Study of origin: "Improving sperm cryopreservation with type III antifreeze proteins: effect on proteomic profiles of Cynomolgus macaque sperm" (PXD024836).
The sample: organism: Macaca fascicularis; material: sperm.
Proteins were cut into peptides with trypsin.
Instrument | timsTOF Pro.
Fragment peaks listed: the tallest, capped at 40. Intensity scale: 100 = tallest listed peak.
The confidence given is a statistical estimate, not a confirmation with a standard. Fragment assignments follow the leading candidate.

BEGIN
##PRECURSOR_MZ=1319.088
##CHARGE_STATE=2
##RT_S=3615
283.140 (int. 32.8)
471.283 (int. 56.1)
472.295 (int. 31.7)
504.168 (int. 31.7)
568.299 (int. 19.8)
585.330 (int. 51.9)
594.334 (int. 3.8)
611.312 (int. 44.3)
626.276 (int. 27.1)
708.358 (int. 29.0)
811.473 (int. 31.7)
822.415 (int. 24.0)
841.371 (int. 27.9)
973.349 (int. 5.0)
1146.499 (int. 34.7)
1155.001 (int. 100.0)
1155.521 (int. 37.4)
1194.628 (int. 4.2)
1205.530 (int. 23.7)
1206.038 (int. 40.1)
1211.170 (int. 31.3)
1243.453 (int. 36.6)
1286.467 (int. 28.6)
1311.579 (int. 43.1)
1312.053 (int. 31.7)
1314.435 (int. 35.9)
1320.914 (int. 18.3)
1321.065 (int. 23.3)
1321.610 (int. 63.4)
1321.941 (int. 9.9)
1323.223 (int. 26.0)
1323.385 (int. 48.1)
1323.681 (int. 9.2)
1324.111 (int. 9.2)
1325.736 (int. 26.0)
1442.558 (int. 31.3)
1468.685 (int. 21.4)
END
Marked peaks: internal-PNA = 283.14; y4 = 471.28; y5-NH3 = 568.30; y5 = 585.33; b6 = 611.31; b7 = 708.36; b8 = 822.42; y20-NH3(2+) = 1146.50; y20(2+) = 1155.00; y21(2+) = 1205.53; y21(2+) 13C = 1206.04
Possible sequences:
- NLTPNAPNMC(+57.02)GMYC(+57.02)SDLLNPNLK (fairly confident, 90%)
Modifications: carbamidomethylation on C10 and carbamidomethylation on C14; Molecular formula: C110H177N31O36S4; Matched intensity: 40%; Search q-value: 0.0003; Measured neutral mass: 2636.161 Da